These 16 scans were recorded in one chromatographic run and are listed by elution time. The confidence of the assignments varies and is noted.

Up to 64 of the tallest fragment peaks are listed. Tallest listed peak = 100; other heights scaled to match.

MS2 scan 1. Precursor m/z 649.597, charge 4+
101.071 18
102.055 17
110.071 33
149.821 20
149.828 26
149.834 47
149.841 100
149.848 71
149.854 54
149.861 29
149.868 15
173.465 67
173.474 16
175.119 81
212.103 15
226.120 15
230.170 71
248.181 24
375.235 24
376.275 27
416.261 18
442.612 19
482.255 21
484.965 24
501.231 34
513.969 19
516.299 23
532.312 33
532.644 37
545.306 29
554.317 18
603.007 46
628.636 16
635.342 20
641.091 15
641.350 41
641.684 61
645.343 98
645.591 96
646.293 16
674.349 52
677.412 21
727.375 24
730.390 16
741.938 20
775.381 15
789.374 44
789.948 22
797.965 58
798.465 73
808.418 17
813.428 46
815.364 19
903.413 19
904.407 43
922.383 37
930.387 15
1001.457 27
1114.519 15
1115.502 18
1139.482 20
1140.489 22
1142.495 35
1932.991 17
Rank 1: (tmt)-K(tmt)QQRPQQQGGPN(deam)DEELQR
How sure: 85%
Not ruled out: other (15%)
Cleavages seen: 8 of 17
Fragment ions: precursor-NH3^4 = 645.343; precursor-NH3^4+i = 645.591; y1 = 175.119; b10^2+i = 798.465; cleaved tag = 230.170; b13^3+i = 641.684; b10^2 = 797.965; y5 = 674.349; b12^3 = 603.007; y6 = 789.374; y7 = 904.407; b13^3 = 641.350; b10^3+i = 532.644; y8^2 = 501.231; b10^3 = 532.312; y4 = 545.306; y8 = 1001.457; b15^3 = 727.375; immonium Q = 101.071; y10 = 1115.502; y3 = 416.261; immonium E = 102.055; GGP internal = 212.103

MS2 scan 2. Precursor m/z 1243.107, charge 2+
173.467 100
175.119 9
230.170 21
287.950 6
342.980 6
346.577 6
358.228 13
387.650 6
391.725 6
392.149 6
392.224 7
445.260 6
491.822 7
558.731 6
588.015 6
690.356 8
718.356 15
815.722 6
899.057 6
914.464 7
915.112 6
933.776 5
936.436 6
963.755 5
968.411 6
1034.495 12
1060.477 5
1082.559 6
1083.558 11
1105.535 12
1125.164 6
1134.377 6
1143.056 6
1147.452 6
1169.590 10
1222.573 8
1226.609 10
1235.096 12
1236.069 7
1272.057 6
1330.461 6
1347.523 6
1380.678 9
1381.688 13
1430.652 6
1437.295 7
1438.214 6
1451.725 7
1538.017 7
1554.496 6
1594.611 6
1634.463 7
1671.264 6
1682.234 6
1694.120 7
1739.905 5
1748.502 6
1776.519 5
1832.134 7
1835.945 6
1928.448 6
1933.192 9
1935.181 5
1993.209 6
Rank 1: (tmt)-QSSGESTQAPNSPAPSASQPATR
How sure: 90%
Cleavages seen: 9 of 22
Fragment ions: cleaved tag = 230.170; b5 = 718.356; y14+i = 1381.688; b1 = 358.228; b8 = 1034.495; b9 = 1105.535; y12 = 1169.590; y1 = 175.119; y14 = 1380.678; y9 = 914.464; y15 = 1451.725; b2 = 445.260; y11 = 1082.559

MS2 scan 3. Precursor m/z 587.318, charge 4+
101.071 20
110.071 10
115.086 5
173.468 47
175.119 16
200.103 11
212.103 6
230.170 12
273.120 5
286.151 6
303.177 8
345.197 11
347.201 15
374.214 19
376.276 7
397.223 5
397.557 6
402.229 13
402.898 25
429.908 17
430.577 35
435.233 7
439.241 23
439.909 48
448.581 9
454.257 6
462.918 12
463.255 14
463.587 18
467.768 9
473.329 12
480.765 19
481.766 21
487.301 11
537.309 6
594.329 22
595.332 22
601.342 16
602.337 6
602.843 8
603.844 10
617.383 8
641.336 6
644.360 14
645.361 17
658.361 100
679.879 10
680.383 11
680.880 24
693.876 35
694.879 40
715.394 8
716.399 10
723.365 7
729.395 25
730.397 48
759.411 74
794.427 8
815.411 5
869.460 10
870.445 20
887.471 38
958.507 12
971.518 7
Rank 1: (tmt)-N(deam)GRPAPHLGGQAAQTGNLAQR isolated at M+2
How sure: 90%
Cleavages seen: 14 of 20
Fragment ions: y6 = 658.361; y7 = 759.411; y8 = 887.471; b12^2 = 693.876; b13^2 = 729.395; b11^3 = 439.241; b10^2 = 594.329; y8-NH3 = 870.445; immonium Q = 101.071; b7^2 = 480.765; y3 = 374.214; b12^3+2i = 463.587; y1 = 175.119; y5 = 601.342; b12^3+i = 463.255; y9 = 958.507; cleaved tag = 230.170; b12^3 = 462.918; y4 = 487.301; b1 = 345.197; QA internal = 200.103; y8-H2O = 869.460; immonium H = 110.071; y2 = 303.177; y8-H2O^2 = 435.233; y6-NH3 = 641.336; y2-NH3 = 286.151; b8^2 = 537.309; TGN internal = 273.120

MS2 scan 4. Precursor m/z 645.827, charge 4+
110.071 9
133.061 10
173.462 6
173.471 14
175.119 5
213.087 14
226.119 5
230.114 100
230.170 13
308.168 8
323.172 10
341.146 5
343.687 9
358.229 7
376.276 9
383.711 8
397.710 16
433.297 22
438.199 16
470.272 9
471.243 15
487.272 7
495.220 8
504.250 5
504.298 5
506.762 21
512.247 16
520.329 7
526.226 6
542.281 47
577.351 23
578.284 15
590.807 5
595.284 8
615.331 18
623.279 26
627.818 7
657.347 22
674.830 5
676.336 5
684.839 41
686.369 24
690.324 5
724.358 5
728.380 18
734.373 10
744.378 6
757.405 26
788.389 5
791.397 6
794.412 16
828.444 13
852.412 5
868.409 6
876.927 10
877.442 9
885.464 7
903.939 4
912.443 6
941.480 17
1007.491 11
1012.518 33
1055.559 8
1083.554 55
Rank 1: (tmt)-QEQAAAGNNVNVAGQGGGEGSGK(tmt), carrying a sodium ion in place of a proton (+21.982 Da) at an undetermined site
How sure: 90%
Fragment ions: y13^2 = 684.839; b5 = 757.405; b4 = 686.369; y4 = 577.351; y2 = 433.297; y5 = 728.380; b3 = 615.331; y11^2 = 578.284; cleaved tag = 230.170; b6 = 828.444; y17^2 = 876.927; y14^2 = 734.373; y1 = 376.276; b2 = 487.272; y12^2 = 627.818; b1 = 358.229; b7 = 885.464; y3 = 520.329; y15^2 = 791.397; y18^2 = 912.443; y17-NH3^2 = 868.409; y18-NH3^2 = 903.939

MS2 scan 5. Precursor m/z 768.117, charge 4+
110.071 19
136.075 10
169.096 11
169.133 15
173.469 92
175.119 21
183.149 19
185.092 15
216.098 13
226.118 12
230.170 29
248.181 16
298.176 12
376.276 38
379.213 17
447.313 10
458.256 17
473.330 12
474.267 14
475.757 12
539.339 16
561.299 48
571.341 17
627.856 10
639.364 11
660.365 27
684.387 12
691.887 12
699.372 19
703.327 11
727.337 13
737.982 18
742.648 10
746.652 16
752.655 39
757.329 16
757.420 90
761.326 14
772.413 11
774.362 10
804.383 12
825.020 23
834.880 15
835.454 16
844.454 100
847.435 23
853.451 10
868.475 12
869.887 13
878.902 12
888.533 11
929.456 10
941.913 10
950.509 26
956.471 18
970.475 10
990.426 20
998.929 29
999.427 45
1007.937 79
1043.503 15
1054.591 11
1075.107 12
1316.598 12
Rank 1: (tmt)-GGNLSNNSNNDHSQSGSDPISPVSPTTR isolated at M+1
How sure: 90%
Cleavages seen: 13 of 27
Fragment ions: y8 = 844.454; y7 = 757.420; b18^2 = 1007.937; y5 = 561.299; b18-NH3^2 = 999.427; b18-H2O^2 = 998.929; cleaved tag = 230.170; y6 = 660.365; y1 = 175.119; immonium H = 110.071; b8-NH3 = 956.471; y7^2 = 379.213; b3 = 458.256; b4 = 571.341; b14^2 = 834.880; SP internal = 185.092; y4 = 474.267; b15-NH3^2 = 869.887; SQ internal = 216.098; b12^2 = 727.337; b11 = 1316.598; PIS internal = 298.176; b6 = 772.413; y10 = 1054.591; b17-NH3^2 = 941.913

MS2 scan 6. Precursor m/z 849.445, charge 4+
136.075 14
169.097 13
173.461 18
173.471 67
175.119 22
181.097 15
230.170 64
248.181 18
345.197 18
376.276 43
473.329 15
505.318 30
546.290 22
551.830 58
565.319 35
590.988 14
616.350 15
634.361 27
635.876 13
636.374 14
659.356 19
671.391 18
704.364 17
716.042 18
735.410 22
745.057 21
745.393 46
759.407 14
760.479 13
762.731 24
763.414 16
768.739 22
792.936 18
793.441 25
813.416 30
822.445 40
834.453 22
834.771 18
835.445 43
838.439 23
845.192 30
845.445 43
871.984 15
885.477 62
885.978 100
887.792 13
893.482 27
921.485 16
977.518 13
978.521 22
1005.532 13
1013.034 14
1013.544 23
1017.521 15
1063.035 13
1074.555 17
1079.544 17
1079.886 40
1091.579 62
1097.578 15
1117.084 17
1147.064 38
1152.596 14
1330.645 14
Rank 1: no confident match

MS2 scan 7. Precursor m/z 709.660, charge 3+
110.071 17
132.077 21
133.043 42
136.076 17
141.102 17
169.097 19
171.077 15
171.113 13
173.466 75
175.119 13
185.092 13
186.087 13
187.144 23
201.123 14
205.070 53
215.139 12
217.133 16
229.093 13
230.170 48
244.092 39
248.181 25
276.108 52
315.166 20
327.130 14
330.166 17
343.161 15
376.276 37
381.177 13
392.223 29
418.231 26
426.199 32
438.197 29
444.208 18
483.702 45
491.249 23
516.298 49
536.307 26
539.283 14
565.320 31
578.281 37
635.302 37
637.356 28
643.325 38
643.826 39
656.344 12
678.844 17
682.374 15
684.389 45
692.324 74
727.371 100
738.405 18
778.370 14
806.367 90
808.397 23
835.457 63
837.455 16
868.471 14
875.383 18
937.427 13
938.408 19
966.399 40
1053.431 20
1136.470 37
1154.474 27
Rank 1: (tmt)-C(cam)TSGGNC(cam)STVNGAVTIDAN
How sure: 90%
Cleavages seen: 8 of 18
Fragment ions: b6 = 806.367; b5 = 692.324; cleaved tag = 230.170; immonium C(cam) = 133.043; b7 = 966.399; b9-H2O = 1136.470; b3 = 578.281; b4 = 635.302; b9 = 1154.474; b2 = 491.249; TVN internal = 315.166; b8 = 1053.431; a7 = 938.408; TID internal = 330.166; a6 = 778.370; GGN internal = 229.093; y2-H2O = 186.087

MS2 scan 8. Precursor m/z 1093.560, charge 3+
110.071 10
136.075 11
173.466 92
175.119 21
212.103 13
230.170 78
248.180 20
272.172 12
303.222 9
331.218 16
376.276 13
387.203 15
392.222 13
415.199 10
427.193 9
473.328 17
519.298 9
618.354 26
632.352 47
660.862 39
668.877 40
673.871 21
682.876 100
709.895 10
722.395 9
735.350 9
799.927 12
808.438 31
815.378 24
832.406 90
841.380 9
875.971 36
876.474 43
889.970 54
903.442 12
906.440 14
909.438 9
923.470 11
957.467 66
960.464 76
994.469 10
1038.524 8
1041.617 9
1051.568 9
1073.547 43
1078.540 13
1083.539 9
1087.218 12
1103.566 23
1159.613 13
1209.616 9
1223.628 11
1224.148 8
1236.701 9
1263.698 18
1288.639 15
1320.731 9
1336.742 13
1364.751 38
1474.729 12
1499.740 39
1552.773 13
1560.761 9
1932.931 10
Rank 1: (tmt)-TSTGESNK(tmt)TPPGYPNSQIGAPGGFGQNR isolated at M+1
How sure: 90%
Cleavages seen: 14 of 27
Fragment ions: b9^2 = 682.876; y8 = 832.406; cleaved tag = 230.170; y10 = 960.464; y19^2 = 957.467; b13^2 = 889.970; b8^2 = 632.352; y11 = 1073.547; y15 = 1499.740; b9 = 1364.751; b12^2 = 808.438; y8-NH3 = 815.378; y1 = 175.119; b9-H2O^2 = 673.871; b8 = 1263.698; b1 = 331.218; y13 = 1288.639; b7 = 906.440; PN internal = 212.103; b18^2 = 1159.613; a9 = 1336.742; precursor-H2O^3 = 1087.218; y9 = 903.442; b12-NH3^2 = 799.927; b20^2 = 1223.628; immonium Y = 136.075; PPGY internal = 415.199; b10-H2O^2 = 722.395; a1 = 303.222; y7 = 735.350; b3 = 519.298; PNSQ internal = 427.193

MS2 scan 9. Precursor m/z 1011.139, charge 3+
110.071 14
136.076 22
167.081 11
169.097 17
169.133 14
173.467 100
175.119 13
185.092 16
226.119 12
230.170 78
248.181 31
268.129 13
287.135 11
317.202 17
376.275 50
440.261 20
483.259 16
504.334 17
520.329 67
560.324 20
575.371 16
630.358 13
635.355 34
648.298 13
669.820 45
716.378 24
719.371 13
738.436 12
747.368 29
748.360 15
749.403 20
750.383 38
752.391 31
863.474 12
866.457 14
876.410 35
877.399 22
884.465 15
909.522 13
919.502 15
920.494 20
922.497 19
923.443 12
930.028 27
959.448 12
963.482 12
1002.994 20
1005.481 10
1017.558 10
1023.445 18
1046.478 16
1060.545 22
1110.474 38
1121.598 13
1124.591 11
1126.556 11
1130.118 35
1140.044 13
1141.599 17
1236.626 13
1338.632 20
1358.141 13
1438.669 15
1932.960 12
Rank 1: (tmt)-NSC(cam)GVEM(ox)SPSTLTGQDTTGINDGSK(tmt) isolated at M+1
How sure: 40%
Not ruled out: (tmt)-NSC(cam)GVEM(ox)SPSTLTGQ(deam)DTTGINDGSK(tmt) (25%); (tmt)-NSC(cam)GVEM(ox)SPSTLTGQDTTGIN(deam)DGSK(tmt) (10%); other (25%)
Fragment ions for the first candidate: cleaved tag = 230.170; y3 = 520.329; y1 = 376.275; b8 = 1110.474; b6 = 876.410; y4 = 635.355; b5 = 747.368; y5 = 749.403; b7 = 1023.445; b8-CH4SO = 1046.478; y7 = 919.502; y10 = 1236.626; a5 = 719.371; b4 = 648.298; y9 = 1121.598; b7-CH4SO = 959.448; TGQ internal = 287.135

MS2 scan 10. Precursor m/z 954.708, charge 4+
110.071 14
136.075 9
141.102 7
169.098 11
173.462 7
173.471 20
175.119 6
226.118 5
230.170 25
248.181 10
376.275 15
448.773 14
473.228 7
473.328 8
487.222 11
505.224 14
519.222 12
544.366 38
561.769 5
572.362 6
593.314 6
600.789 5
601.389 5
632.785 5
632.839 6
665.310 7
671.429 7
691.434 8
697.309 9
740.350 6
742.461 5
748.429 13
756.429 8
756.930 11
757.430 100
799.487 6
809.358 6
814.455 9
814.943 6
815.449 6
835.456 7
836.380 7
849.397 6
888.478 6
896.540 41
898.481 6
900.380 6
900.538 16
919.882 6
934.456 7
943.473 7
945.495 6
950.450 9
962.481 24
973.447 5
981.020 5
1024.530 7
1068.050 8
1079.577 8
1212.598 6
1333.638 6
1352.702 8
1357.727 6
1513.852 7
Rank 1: (tmt)-ESFM(ox)C(cam)HLNEC(cam)QSSANFDPAGK(tmt)N(deam)STSYK(tmt) isolated at M+2
How sure: 50%
Not ruled out: (tmt)-ESFM(ox)C(cam)HLNEC(cam)QSSANFDPAGK(tmt)NSTSYK(tmt) isolated at M+3 (35%); other (15%)
Fragment ions for the first candidate: y10^2+2i = 757.430; cleaved tag = 230.170; y1 = 376.275; immonium H = 110.071; b6^2 = 519.222; y10^2+i = 756.930; immonium Y = 136.075; b9^2 = 697.309; y5 = 814.455; y10^2 = 756.429; b5-CH4SO = 836.380; b5 = 900.380; b3 = 593.314; b4 = 740.350; b13-NH3^2 = 919.882; b6-CH4SO = 973.447; b8^2 = 632.785

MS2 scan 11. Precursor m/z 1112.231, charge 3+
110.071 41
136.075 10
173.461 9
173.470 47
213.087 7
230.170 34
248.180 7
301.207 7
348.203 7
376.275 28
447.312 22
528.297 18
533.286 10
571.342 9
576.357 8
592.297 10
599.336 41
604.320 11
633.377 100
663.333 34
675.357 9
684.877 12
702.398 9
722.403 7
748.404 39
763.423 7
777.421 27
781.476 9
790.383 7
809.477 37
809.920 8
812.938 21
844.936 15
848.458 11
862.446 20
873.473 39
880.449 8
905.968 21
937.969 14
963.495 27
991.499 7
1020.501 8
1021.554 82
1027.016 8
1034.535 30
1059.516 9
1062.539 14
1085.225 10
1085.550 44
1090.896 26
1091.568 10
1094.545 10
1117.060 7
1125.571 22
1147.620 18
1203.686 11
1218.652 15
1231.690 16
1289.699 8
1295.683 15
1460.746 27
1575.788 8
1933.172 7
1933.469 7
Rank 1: (tmt)-M(ox)SQAPLPDPLHGQAAN(deam)GNAALATNN(deam)GEAK(tmt)
How sure: 99%
Cleavages seen: 19 of 28
Fragment ions: y4 = 633.377; b8-CH4SO = 1021.554; b8 = 1085.550; b4-CH4SO = 599.336; immonium H = 110.071; b6 = 873.473; y5 = 748.404; b6-CH4SO = 809.477; cleaved tag = 230.170; b4 = 663.333; y8 = 1034.535; y1 = 376.275; y13 = 1460.746; y7 = 963.495; precursor-CH4SO^3 = 1090.896; y21^2 = 1125.571; y2 = 447.312; y6 = 862.446; y9 = 1147.620; b3-CH4SO = 528.297; b10-CH4SO = 1231.690; b10 = 1295.683; y10 = 1218.652; b14^2 = 844.936; b16^2 = 937.969; PLHGQA internal = 604.320; b3 = 592.297; b20^2 = 1094.545; PLHGQ internal = 533.286; b15^2 = 880.449; y14 = 1575.788; y11 = 1289.699; y19^2 = 1020.501; y3 = 576.357; y21-NH3^2 = 1117.060; PLH internal = 348.203; PD internal = 213.087

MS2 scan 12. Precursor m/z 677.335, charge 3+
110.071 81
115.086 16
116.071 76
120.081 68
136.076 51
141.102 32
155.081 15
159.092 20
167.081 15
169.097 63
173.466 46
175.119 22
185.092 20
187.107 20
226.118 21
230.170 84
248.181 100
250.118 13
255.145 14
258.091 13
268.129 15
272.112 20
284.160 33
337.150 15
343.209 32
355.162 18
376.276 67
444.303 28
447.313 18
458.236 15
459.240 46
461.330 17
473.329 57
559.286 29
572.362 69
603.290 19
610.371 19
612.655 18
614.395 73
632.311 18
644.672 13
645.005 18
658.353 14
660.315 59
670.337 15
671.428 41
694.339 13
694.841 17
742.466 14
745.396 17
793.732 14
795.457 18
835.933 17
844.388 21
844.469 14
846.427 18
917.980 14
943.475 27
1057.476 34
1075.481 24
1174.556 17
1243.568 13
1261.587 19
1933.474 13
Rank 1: (tmt)-NN(deam)GSGPSSGSVSPSTSLPAP
How sure: 85%
Not ruled out: (tmt)-N(deam)NGSGPSSGSVSPSTSLPAP (10%)
Cleavages seen: 9 of 19
Fragment ions for the first candidate: cleaved tag = 230.170; y1 = 116.071; y2-H2O = 169.097; b5 = 660.315; b2 = 459.240; b10-H2O = 1057.476; y3 = 284.160; b10 = 1075.481; y2 = 187.107; b4 = 603.290; b12 = 1261.587; b11 = 1174.556; b12-H2O = 1243.568

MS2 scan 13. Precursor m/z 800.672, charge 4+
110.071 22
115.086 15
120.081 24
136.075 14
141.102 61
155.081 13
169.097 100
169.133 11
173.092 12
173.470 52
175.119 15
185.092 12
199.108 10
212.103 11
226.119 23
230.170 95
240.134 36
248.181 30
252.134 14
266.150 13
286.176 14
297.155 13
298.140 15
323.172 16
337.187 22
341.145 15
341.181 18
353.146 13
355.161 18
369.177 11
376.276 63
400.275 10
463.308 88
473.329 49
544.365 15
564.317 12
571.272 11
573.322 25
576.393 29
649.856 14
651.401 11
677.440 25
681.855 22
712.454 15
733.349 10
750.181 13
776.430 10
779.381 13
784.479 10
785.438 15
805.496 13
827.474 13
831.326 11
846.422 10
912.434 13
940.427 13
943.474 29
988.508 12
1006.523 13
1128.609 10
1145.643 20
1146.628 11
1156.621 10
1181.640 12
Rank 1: TEPAATPAPAVPDGTLAGTPAPAPGGEGATISK(tmt)
How sure: 90%
Cleavages seen: 8 of 32
Fragment ions: cleaved tag = 230.170; y2 = 463.308; y1 = 376.276; PAA internal = 240.134; y3 = 576.393; y10^2 = 573.322; y4 = 677.440; APG internal = 226.119; PAPA internal = 337.187; y10 = 1145.643; PAAT internal = 341.181; PAPG internal = 323.172; EPA internal = 298.140; PGGE internal = 341.145; TLA internal = 286.176; y6 = 805.496; PAP internal = 266.150; b11 = 1006.523; b11-H2O = 988.508; y10-H2O^2 = 564.317; EPAA internal = 369.177; PGG internal = 212.103; b6 = 571.272; y10-NH3 = 1128.609

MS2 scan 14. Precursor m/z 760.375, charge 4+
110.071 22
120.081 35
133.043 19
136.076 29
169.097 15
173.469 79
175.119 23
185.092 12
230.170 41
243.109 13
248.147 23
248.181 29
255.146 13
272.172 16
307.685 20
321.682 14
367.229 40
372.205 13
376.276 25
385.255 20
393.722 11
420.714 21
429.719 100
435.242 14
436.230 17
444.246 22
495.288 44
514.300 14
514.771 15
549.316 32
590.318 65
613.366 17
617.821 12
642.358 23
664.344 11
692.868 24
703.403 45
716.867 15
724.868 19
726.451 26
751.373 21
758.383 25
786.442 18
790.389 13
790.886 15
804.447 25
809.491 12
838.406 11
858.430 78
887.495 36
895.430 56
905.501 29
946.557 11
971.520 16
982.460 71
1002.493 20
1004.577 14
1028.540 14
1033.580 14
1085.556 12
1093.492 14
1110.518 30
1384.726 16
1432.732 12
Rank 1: (tmt)-HQFTDLGGTC(cam)LMPNHSHM(ox)LVELPR isolated at M+3
How sure: 75%
Not ruled out: (tmt)-HQFTDLGGTC(cam)LM(ox)PN(deam)HSHMLVELPR isolated at M+2 (15%); (tmt)-HQFTDLGGTC(cam)LM(ox)PNHSHMLVELPR isolated at M+3 (10%)
Fragment ions for the first candidate: b5^2 = 429.719; b5 = 858.430; b2 = 495.288; cleaved tag = 230.170; b1 = 367.229; immonium F = 120.081; y6 = 726.451; y1 = 175.119; b3 = 642.358; b2^2 = 248.147; immonium H = 110.071; b5-H2O^2 = 420.714; y3 = 385.255; immonium C(cam) = 133.043; y5 = 613.366; y2 = 272.172; b6 = 971.520; b7^2 = 514.771; b3^2 = 321.682; y9-CH4SO = 1033.580; y4 = 514.300; b7 = 1028.540; b4^2 = 372.205; y2-NH3 = 255.146; y10^2 = 617.821; b8 = 1085.556; y7-CH4SO = 809.491

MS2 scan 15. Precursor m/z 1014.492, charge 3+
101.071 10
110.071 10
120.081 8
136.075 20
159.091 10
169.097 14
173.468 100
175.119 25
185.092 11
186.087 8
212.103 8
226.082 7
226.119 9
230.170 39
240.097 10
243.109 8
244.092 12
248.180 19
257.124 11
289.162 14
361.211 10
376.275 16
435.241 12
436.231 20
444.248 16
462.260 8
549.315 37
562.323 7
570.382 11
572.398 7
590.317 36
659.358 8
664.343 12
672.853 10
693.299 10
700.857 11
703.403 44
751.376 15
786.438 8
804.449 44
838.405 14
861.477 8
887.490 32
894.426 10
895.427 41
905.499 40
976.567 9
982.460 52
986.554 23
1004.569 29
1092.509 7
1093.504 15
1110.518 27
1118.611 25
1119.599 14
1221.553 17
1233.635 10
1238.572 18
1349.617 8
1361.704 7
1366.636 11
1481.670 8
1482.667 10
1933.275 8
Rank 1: (tmt)-MTQLTTVNN(deam)QGAANQQQSGSSDLFNR isolated at M+1
How sure: 40%
Not ruled out: (tmt)-MTQLTTVNN(deam)QGAAN(deam)QQQSGSSDLFNR (30%); (tmt)-MTQLTTVN(deam)NQGAAN(deam)QQQSGSSDLFNR (10%); other (20%)
Fragment ions for the first candidate: y9 = 982.460; b5 = 804.449; b4 = 703.403; y8 = 895.427; b6 = 905.499; cleaved tag = 230.170; y4 = 549.315; b3 = 590.317; b6-H2O = 887.490; b7 = 1004.569; y10 = 1110.518; b8 = 1118.611; y1 = 175.119; b7-H2O = 986.554; y3 = 436.231; y11 = 1238.572; y11-NH3 = 1221.553; b2-H2O = 444.248; y6 = 751.376; y10-H2O+i = 1093.504; y2 = 289.162; y7 = 838.405; y5 = 664.343; N(deam)Q internal = 244.092; y12 = 1366.636; QQ internal = 257.124; immonium Q = 101.071; b9 = 1233.635; b1 = 361.211; a7 = 976.567; NQ internal = 243.109; immonium F = 120.081; QG internal = 186.087; y12-NH3 = 1349.617; b2 = 462.260; b5-H2O = 786.438; y10-H2O = 1092.509; a3 = 562.323; b10 = 1361.704

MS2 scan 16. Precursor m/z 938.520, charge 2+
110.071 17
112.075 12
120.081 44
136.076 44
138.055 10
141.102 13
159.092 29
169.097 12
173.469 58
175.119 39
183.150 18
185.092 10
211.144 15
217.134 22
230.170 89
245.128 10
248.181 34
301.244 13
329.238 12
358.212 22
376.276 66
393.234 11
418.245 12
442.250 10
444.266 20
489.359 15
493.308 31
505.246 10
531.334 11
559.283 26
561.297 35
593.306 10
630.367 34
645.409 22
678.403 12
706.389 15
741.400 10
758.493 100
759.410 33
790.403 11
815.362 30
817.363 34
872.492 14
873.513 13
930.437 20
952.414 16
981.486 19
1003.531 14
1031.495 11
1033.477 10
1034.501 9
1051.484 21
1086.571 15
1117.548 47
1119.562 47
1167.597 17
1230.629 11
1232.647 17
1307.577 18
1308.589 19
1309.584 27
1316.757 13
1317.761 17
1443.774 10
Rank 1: (tmt)-VDN(deam)QTLTDIPLFLR isolated at M+1
How sure: 90%
Cleavages seen: 7 of 13
Fragment ions: y6 = 758.493; cleaved tag = 230.170; b8 = 1117.548; immonium F = 120.081; y1 = 175.119; PLF internal = 358.212; y5 = 645.409; b2 = 444.266; y11+i = 1317.761; y7 = 873.513; a1 = 301.244; y11 = 1316.757; b1 = 329.238; y3-NH3 = 418.245; y4-NH3 = 531.334; b9 = 1230.629

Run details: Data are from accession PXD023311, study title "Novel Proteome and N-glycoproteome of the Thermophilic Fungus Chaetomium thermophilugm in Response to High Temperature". In terms of species, the sample is from Thermochaetoides thermophila. The sample: strain: CGMCC 3.17990; material: mycelium; medium: CCM medium; time: 3 days growth; temperature: 30, 50 and 55 °C mixed in one TMT set; fraction: 3. Peptides were generated by digestion with trypsin. Instrument: Q Exactive Plus; fragmentation: HCD.